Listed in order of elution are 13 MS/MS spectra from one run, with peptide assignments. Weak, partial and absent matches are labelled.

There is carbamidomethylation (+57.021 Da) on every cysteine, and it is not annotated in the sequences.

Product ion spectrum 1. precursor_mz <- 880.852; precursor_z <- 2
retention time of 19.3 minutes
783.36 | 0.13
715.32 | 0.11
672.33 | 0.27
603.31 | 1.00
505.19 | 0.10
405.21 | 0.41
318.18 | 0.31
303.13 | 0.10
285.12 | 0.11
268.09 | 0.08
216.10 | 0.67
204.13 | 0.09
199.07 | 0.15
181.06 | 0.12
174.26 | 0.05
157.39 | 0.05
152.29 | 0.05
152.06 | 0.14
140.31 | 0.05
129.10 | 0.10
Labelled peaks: y1-H2O at 129.10 | b2-NH3 at 199.07 | y2 at 204.13 | b2 at 216.10 | b3-H2O at 285.12 | b3 at 303.13 | y4 at 318.18 | y5 at 405.21 | b5 at 505.19 | y7 at 603.31 | y8-H3PO4 at 672.33
Proposed sequence: SQSSDTEQQS(ph)PTSGGGK
Reliability: 98%
Mods: phosphorylation on S10; Molecular formula: C64H106N21O35P; Share of listed intensity explained: 81%; Bond coverage: 7 of 16; From protein: Eukaryotic translation initiation factor 4B (EIF4B, P23588)

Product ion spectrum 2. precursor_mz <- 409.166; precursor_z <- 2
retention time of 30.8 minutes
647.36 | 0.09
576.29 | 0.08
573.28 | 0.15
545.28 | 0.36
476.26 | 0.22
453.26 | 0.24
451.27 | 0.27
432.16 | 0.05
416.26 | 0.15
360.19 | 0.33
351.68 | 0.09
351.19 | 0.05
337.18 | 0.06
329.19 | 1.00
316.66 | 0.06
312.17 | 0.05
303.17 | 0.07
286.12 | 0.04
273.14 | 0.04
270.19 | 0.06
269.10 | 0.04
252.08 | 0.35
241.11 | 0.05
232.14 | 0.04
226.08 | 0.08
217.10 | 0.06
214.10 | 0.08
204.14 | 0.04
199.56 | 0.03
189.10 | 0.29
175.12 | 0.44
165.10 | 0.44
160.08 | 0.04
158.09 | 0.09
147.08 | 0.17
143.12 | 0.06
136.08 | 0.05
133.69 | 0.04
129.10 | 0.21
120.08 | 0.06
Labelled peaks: immonium F at 120.08 | a2 at 147.08 | y1-NH3 at 158.09 | y1 at 175.12 | y2 at 232.14 | y5-H3PO4++ at 273.14 | y3-NH3 at 312.17 | y6-H3PO4++ at 316.66 | y3 at 329.19 | y4 at 476.26 | y5-H3PO4 at 545.28
Proposed sequence: SSS(ph)FPGR
Reliability: 90%
Mods: phosphorylation on S3; Molecular formula: C31H49N10O14P; Share of listed intensity explained: 41%; Bond coverage: 4 of 6; From protein: Histone-lysine N-methyltransferase 2D (KMT2D, O14686)

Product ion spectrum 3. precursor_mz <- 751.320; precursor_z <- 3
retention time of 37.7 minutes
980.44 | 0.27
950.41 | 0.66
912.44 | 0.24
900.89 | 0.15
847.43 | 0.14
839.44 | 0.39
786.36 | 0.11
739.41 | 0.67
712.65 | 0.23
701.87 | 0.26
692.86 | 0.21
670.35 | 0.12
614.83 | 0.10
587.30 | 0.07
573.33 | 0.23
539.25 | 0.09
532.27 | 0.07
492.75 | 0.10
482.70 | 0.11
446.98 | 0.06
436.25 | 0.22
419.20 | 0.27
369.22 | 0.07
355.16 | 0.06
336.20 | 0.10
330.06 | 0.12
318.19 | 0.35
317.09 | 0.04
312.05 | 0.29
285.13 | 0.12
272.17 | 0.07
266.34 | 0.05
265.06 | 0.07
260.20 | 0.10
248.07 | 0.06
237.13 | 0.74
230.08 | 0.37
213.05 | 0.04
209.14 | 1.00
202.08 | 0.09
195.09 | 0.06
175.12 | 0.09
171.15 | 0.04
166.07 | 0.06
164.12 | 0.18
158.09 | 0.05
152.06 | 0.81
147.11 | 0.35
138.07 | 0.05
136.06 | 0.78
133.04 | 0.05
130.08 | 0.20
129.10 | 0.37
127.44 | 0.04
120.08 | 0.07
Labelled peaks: y1-H2O at 129.10 | immonium C(cam) at 133.04 | y1 at 147.11 | a2 at 209.14 | b2 at 237.13 | y2 at 260.20 | b3-H2O at 318.19 | b3 at 336.20 | y8++ at 492.75 | y14-H3PO4++ at 786.36 | y7 at 847.43
Proposed sequence: HVVSCSSQDS(ph)THCAENLLK
Reliability: 30%
Runners-up: HVVSCS(ph)SQDSTHCAENLLK - 20%; HVVSCSS(ph)QDSTHCAENLLK - 15%; HVVS(ph)CSSQDSTHCAENLLK - 10%
The site of the modification is ambiguous.

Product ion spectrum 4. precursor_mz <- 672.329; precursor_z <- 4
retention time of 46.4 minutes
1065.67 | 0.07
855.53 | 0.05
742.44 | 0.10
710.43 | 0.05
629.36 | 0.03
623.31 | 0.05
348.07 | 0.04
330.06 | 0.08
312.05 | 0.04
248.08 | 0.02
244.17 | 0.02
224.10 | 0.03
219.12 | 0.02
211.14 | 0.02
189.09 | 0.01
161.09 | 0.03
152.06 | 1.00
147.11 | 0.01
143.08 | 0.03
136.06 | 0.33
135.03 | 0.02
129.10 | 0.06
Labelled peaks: y1-H2O at 129.10 | y1 at 147.11 | a2 at 161.09 | b2 at 189.09 | y2 at 244.17 | y6 at 629.36 | y13++ at 710.43 | y7 at 742.44 | y8 at 855.53 | y10 at 1065.67
Proposed sequence: TSS(ph)S(ph)ETEEKKPEKPLILQSLGPK
Reliability: 40%
Runners-up: TSS(ph)SET(ph)EEKKPEKPLILQSLGPK - 20%; TSSS(ph)ET(ph)EEKKPEKPLILQSLGPK - 15%
The site of the modification is ambiguous.

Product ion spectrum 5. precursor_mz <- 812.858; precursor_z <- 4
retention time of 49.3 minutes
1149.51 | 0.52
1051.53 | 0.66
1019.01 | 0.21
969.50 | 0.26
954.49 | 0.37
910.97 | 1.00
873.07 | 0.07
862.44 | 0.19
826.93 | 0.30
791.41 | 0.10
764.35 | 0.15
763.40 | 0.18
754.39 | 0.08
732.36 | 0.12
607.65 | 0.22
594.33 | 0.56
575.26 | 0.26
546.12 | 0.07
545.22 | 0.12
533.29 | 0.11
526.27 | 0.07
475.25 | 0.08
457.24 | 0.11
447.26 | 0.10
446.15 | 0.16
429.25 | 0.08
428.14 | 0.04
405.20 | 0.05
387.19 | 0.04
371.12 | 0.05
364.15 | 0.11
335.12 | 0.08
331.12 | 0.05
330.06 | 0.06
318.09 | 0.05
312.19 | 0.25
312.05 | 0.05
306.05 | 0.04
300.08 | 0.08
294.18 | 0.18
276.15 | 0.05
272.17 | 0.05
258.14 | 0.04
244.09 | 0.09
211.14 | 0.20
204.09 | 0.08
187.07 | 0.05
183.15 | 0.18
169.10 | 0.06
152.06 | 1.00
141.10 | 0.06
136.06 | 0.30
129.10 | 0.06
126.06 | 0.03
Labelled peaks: y1-H2O at 129.10 | y2-H2O at 258.14 | y2 at 276.15 | b3-H2O at 300.08 | b3 at 318.09 | int(SDQ) at 331.12 | y3-H2O at 387.19 | y3 at 405.20 | b4-H2O at 428.14 | b4 at 446.15 | y4 at 533.29 | b5 at 545.22 | y16+++ at 607.65 | y13++ at 791.41 | y14++ at 826.93 | y15++ at 862.44 | y16++ at 910.97 | y17++ at 954.49 | y8 at 969.50 | y18++ at 1019.01
Proposed sequence: DSDQVAQS(ph)DGEESPAAEEQLLGEHIKEEK
Reliability: 90%
Mods: phosphorylation on S8; Molecular formula: C130H207N36O59P; Share of listed intensity explained: 37%; Bond coverage: 13 of 28; From protein: Protein transport protein Sec31A (SEC31A, O94979)

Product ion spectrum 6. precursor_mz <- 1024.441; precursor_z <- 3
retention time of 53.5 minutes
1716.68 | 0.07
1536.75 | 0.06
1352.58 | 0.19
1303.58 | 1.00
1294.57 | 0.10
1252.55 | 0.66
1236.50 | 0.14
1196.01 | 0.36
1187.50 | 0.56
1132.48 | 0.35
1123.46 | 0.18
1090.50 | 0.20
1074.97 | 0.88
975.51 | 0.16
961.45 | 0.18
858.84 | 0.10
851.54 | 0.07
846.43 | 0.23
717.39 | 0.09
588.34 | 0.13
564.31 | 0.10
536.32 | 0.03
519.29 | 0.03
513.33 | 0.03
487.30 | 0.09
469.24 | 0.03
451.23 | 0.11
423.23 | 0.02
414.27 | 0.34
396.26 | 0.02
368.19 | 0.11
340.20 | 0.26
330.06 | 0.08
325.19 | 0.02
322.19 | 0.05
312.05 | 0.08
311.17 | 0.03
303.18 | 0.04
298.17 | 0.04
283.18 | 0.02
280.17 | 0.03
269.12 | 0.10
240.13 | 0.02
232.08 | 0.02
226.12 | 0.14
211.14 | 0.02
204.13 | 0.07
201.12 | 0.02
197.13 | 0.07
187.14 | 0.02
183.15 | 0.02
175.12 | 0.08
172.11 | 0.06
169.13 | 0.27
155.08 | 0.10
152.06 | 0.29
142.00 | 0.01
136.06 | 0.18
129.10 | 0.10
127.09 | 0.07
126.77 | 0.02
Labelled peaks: int(GP-CO) at 127.09 | int(GP) at 155.08 | int(PV-CO) at 169.13 | y1 at 175.12 | int(LP-CO) at 183.15 | int(PV) at 197.13 | int(VT) at 201.12 | int(LP) at 211.14 | b4 at 269.12 | int(PVT-H2O) at 280.17 | int(PVT) at 298.17 | y2 at 303.18 | int(GGPV) at 311.17 | a5 at 340.20 | b5 at 368.19 | b6-H2O at 451.23 | b6 at 469.24 | y4 at 487.30 | b7-H2O at 564.31 | y5 at 588.34 | y6 at 717.39 | y7 at 846.43 | y15-H3PO4++ at 858.84 | y8 at 961.45 | y18-H3PO4++ at 1074.97 | y9 at 1090.50 | y19-H3PO4++ at 1132.48 | y20-H2O++ at 1236.50 | y22-H3PO4++ at 1303.58 | y15-H3PO4 at 1716.68
Proposed sequence: GGGPVTLQDYRLPDS(ph)DDDEDEETAIQR
Reliability: 99%
Mods: phosphorylation on S15; Molecular formula: C123H192N35O55P; Share of listed intensity explained: 55%; Bond coverage: 11 of 26; From protein: Isoform 3 of Abscission/NoCut checkpoint regulator (ZFYVE19, Q96K21-3)

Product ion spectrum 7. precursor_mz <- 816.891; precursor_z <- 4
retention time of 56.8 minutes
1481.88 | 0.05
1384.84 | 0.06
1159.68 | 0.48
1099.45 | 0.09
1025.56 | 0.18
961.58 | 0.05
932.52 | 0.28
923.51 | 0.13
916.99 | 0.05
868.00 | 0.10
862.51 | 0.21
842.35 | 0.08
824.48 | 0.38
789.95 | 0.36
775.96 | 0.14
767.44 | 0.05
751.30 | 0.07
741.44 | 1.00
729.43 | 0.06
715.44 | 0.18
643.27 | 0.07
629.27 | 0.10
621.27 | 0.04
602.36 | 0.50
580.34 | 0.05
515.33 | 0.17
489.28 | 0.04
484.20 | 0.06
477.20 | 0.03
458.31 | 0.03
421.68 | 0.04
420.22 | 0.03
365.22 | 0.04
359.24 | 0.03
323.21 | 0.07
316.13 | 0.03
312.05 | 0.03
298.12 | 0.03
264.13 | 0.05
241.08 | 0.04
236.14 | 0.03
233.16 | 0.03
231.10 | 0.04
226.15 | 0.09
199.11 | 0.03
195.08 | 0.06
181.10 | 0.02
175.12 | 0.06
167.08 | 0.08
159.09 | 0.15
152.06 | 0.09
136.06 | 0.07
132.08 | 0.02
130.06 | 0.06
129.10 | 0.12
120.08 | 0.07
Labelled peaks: immonium F at 120.08 | immonium W at 159.09 | y1 at 175.12 | int(PT-H2O) at 181.10 | int(PT) at 199.11 | int(PK) at 226.15 | a2 at 231.10 | b2-H2O at 241.08 | int(EW-H2O) at 298.12 | int(EW) at 316.13 | int(PPK) at 323.21 | y3 at 359.24 | b7-H2O++ at 421.68 | y4 at 458.31 | b4-H2O at 484.20 | y5 at 515.33 | y11++ at 580.34 | y6 at 602.36 | b10-H2O++ at 643.27 | y7 at 715.44 | y14++ at 741.44 | b12-H2O++ at 751.30 | y15-H3PO4++ at 775.96 | y16-H3PO4++ at 824.48 | b7-H2O at 842.35 | y8 at 862.51 | y17-H3PO4++ at 868.00 | y17++ at 916.99 | y18-H3PO4++ at 932.52 | y9 at 961.58 | y19-H3PO4++ at 1025.56 | b9-H2O at 1099.45 | y11 at 1159.68 | y13 at 1384.84 | y14 at 1481.88
Proposed sequence: EEKDKDDQEWESPS(ph)PPKPTVFISGVIAR
Reliability: 95%
Runners-up: EEKDKDDQEWES(ph)PSPPKPTVFISGVIAR - 5%
The site of the modification is ambiguous.
Mods: phosphorylation on S14; Molecular formula: C141H219N36O51P; Share of listed intensity explained: 77%; Bond coverage: 12 of 27; From protein: Death-associated protein 1 (DAP, P51397)

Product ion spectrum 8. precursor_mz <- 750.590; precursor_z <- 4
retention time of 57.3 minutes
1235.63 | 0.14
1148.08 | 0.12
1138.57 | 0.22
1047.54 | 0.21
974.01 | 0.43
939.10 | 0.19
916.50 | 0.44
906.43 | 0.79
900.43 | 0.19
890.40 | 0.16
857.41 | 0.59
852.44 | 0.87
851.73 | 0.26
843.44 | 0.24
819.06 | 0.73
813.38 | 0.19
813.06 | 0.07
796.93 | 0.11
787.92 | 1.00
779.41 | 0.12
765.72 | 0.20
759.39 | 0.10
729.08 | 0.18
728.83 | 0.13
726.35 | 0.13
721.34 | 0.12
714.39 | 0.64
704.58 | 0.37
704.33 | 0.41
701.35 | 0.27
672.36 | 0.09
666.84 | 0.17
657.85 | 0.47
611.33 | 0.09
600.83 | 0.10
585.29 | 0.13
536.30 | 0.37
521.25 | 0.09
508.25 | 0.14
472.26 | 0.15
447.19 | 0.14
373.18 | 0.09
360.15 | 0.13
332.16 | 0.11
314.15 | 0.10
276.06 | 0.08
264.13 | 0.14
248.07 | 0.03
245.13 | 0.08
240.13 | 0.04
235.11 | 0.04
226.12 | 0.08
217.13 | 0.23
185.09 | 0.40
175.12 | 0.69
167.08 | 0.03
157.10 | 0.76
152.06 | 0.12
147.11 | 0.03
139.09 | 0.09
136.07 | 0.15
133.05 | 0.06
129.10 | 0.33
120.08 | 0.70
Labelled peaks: immonium F at 120.08 | a2 at 157.10 | b2-H2O at 167.08 | y1 at 175.12 | b2 at 185.09 | int(PF-CO) at 217.13 | int(PF) at 245.13 | int(CS) at 248.07 | int(DC) at 276.06 | b3-H2O at 314.15 | b3 at 332.16 | int(PFD) at 360.15 | b4 at 447.19 | y8-H3PO4++ at 472.26 | y4 at 508.25 | y8++ at 521.25 | y9-H3PO4++ at 536.30 | y9++ at 585.29 | y10-H3PO4++ at 600.83 | y11-H3PO4++ at 657.85 | y12-H3PO4++ at 714.39 | y23++++ at 728.83 | y23++++ 13C at 729.08 | y13-H3PO4++ at 787.92 | y20+++ at 851.73 | y14-H3PO4++ at 852.44 | y15-H3PO4++ at 916.50 | y22+++ at 939.10 | y16-H3PO4++ at 974.01 | y17-H3PO4++ at 1047.54 | y19-H3PO4++ at 1148.08
Proposed sequence: SPFDCSNFDKEFLNEKPRLS(ph)FADR
Reliability: 99%
Mods: phosphorylation on S20; Molecular formula: C129H192N35O44PS; Share of listed intensity explained: 59%; Bond coverage: 8 of 23; From protein: Protein kinase C theta type (PRKCQ, Q04759)

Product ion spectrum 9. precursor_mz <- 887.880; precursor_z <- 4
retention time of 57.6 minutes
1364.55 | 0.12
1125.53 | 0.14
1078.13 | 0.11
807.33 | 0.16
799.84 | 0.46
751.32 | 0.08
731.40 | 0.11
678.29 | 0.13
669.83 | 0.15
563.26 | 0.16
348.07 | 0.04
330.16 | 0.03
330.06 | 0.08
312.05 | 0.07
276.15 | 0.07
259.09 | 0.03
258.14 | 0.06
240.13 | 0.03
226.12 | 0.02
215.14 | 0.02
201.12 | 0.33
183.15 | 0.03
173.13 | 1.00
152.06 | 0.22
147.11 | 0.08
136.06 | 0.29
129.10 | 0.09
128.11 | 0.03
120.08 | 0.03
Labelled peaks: y1-H2O at 129.10 | y1 at 147.11 | a2 at 173.13 | b2 at 201.12 | int(TL) at 215.14 | y2-H2O at 258.14 | int(EE) at 259.09 | y2 at 276.15 | b3 at 330.16 | y5 at 563.26 | y6 at 678.29 | y13++ at 751.32 | y14++ at 799.84 | y7 at 807.33 | b10 at 1125.53 | y12 at 1364.55
Proposed sequence: SLEETLHTVDLSS(ph)DDDLPHDEEALEDSAEEK
Reliability: 45%
Runners-up: SLEETLHTVDLS(ph)SDDDLPHDEEALEDSAEEK - 40%
The site of the modification is ambiguous.
From protein: Caveolae-associated protein 2 (CAVIN2, O95810)

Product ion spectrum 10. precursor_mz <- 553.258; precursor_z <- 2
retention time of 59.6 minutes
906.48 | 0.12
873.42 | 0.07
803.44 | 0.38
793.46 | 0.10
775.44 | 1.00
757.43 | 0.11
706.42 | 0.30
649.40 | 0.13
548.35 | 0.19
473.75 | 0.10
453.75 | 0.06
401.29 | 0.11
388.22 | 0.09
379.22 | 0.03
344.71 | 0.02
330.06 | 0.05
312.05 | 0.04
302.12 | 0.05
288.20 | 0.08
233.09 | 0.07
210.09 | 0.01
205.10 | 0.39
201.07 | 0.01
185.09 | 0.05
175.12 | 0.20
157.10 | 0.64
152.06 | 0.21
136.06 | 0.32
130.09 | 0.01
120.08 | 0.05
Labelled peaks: immonium F at 120.08 | y1 at 175.12 | a2 at 205.10 | b2 at 233.09 | y2 at 288.20 | b3-H3PO4 at 302.12 | y6-H2O++ at 344.71 | y7-H3PO4++ at 388.22 | y3 at 401.29 | y8-H3PO4++ at 453.75 | y4 at 548.35 | y5 at 649.40 | y6 at 706.42 | y7-H3PO4 at 775.44 | y7 at 873.42 | y8-H3PO4 at 906.48
Proposed sequence: TMS(ph)GTFLLR
Reliability: 99%
Mods: phosphorylation on S3; Molecular formula: C45H77N12O16PS; Share of listed intensity explained: 59%; Bond coverage: 7 of 8; From protein: Signal transducer and activator of transcription 2 (STAT2, P52630)

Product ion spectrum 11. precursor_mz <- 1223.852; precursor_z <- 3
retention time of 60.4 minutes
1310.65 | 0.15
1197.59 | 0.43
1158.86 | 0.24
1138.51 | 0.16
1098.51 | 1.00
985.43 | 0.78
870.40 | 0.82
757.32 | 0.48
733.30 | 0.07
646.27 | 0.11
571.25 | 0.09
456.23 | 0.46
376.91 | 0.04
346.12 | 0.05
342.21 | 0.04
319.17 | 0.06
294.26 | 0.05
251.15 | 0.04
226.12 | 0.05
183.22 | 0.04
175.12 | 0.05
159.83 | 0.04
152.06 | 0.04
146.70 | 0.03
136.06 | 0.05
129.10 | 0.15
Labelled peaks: y1 at 175.12 | int(HL) at 251.15 | y3 at 319.17 | int(DET) at 346.12 | y4 at 456.23 | y5 at 571.25 | b6 at 646.27 | y7 at 757.32 | y8 at 870.40 | y9 at 985.43 | y10 at 1098.51 | y11 at 1197.59
Proposed sequence: GKDETDS(ph)PTVHLGLDS(ph)DSESELVIDLGEDHSGR
Reliability: 10%
Runners-up: GKDETDS(ph)PTVHLGLDSDS(ph)ESELVIDLGEDHSGR - 10%; GKDETDSPTVHLGLDS(ph)DS(ph)ESELVIDLGEDHSGR - 10%; GKDETDSPT(ph)VHLGLDS(ph)DSESELVIDLGEDHSGR - 10%
The site of the modification is ambiguous.

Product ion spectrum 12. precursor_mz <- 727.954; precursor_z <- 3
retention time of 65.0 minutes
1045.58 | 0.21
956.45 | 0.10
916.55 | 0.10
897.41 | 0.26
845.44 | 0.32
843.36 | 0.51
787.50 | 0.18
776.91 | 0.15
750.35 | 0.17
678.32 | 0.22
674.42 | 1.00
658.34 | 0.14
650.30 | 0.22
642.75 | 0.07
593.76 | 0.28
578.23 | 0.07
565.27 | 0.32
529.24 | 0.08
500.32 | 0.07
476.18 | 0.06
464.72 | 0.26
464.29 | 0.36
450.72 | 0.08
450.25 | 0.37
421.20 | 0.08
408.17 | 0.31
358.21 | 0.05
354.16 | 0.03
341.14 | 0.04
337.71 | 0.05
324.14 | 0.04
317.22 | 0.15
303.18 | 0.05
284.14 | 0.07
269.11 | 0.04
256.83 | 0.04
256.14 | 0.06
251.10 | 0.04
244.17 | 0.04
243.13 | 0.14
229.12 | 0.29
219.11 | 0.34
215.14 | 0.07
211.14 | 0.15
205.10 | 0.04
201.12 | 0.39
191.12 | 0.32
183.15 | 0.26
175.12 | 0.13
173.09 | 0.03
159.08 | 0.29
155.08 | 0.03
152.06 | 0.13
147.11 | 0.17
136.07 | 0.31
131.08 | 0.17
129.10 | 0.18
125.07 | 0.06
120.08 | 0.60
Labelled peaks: immonium F at 120.08 | immonium Y at 136.07 | y1 at 175.12 | y2 at 303.18 | b4-H3PO4 at 341.14 | y3 at 450.25 | y4 at 565.27 | y6 at 843.36 | y7 at 956.45
Proposed sequence: S(ph)AAEMYGSSFDLDYDFQR
Reliability: 50%
Runners-up: SAAEMYGSS(ph)FDLDYDFQR - 20%; SAAEMYGS(ph)SFDLDYDFQR - 10%; SAAEMY(ph)GSSFDLDYDFQR - 5%
The site of the modification is ambiguous.
From protein: Isoform C1 of Heterogeneous nuclear ribonucleoproteins C1/C2 (HNRNPC, P07910-2)

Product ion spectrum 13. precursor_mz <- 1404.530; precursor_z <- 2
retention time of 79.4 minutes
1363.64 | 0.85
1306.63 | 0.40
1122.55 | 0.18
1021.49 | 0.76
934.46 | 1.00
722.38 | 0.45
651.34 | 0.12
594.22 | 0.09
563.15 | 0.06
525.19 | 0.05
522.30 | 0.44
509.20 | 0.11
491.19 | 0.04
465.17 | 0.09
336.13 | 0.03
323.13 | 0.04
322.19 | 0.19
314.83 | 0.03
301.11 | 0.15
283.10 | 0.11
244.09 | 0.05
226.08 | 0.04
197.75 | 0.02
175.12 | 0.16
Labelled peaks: y1 at 175.12 | int(NE-H2O) at 226.08 | int(NE) at 244.09 | int(NEG-H2O) at 283.10 | int(NEG) at 301.11 | y2 at 322.19 | b3 at 323.13 | b5-H2O at 491.19 | b5 at 509.20 | y4 at 522.30 | y5 at 651.34 | y6 at 722.38 | y8 at 934.46 | y9 at 1021.49 | y10 at 1122.55 | y12 at 1306.63 | y13 at 1363.64
Proposed sequence: (pyro)-QPNEGS(ph)S(ph)SQEEEGPSTSPDAESLFR
Reliability: 35%
Runners-up: (pyro)-QPNEGSS(ph)S(ph)QEEEGPSTSPDAESLFR - 30%; (pyro)-QPNEGS(ph)SS(ph)QEEEGPSTSPDAESLFR - 30%
The site of the modification is ambiguous.
From protein: Melanoma-associated antigen 4 (MAGEA4, P43358)

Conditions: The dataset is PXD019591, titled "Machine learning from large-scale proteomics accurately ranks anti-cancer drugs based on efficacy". The sample comes from Homo sapiens. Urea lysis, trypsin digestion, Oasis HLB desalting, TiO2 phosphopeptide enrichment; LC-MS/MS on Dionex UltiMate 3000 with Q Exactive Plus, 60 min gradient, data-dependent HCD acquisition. Proteins were proteolysed with trypsin. The measurements were made on Q Exactive Plus.